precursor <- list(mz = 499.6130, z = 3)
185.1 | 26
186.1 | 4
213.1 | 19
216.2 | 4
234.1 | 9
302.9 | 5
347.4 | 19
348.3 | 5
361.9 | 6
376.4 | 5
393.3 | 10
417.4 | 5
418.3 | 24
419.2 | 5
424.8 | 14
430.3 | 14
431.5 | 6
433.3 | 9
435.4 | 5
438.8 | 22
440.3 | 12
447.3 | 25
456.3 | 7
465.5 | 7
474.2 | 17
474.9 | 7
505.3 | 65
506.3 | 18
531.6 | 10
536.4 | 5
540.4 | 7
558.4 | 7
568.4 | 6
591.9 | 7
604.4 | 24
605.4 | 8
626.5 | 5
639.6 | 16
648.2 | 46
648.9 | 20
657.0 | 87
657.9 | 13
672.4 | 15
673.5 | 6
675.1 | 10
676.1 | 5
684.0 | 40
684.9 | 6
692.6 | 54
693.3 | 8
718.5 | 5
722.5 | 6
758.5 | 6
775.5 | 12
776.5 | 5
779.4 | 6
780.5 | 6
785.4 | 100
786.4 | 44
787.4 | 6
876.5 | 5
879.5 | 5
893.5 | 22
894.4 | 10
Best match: LALHTWGNVSAISK (confidence 99%)
Modified residues: none | Calculated monoisotopic mass: 1495.8147 Da | From protein: L-ribulose-5-phosphate 4-epimerase (araD, Q600L6) | Residues: 28-41 | Species: Mesomycoplasma hyopneumoniae | Measured neutral mass: 1495.817 Da
Peaks accounted for: y2+ 234.1; y4+ 418.3; y5+ 505.3; y6+ 604.4; y7+ 718.5; y8+ 775.5; y12++ 657.0; y13++ 692.6; b2+ 185.1; b4+ 435.4; b5+ 536.4; b6+ 722.5; b7+ 779.4; b8+ 893.5; b8++ 447.3; b10++ 540.4; y2-H2O+ 216.2; y8-NH3+ 758.5; b8-NH3+ 876.5; y4+ iso1 419.2; y5+ iso1 506.3; y6+ iso1 605.4; y8+ iso1 776.5; b8+ iso1 894.4

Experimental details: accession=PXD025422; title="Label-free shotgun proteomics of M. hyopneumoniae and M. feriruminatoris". Species in the dataset: Mesomycoplasma hyopneumoniae 232 and Mycoplasma feriruminatoris. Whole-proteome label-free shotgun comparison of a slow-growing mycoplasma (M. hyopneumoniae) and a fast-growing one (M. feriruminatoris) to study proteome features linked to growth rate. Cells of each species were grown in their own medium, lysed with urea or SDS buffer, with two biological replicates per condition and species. Protease: trypsin. How were the spectra acquired? On LTQ Orbitrap Velos, using CID. Fragment tolerance: 0.5 m/z.